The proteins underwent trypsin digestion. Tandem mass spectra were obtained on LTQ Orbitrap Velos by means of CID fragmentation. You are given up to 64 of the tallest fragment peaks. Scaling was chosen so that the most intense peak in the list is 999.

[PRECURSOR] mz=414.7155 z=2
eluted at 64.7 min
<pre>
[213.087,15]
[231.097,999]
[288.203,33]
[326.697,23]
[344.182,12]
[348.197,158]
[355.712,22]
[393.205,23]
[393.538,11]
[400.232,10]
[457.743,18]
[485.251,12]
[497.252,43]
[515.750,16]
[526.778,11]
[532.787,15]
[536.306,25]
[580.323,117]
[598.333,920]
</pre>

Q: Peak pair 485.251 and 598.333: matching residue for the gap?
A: Measured gap 113.082 versus residue mass 113.084: a match to leucine or isoleucine (L/I).

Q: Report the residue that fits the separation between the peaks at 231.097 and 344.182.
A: Gap: 113.085 | Match: leucine or isoleucine (L/I) | Residue mass: 113.084

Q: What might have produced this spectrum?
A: HFISLPD [highly likely, 85%]

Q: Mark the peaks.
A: [(213.087, "y2-H2O"), (231.097, "y2"), (344.182, "y3"), (348.197, "b6^2+"), (485.251, "b4"), (580.323, "b5-H2O"), (598.333, "b5")]

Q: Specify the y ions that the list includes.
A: y2 and y3.

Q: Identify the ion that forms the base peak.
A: The peak at m/z 231.097 belongs to y2, i.e. the last 2 residues (PD), charge 1+.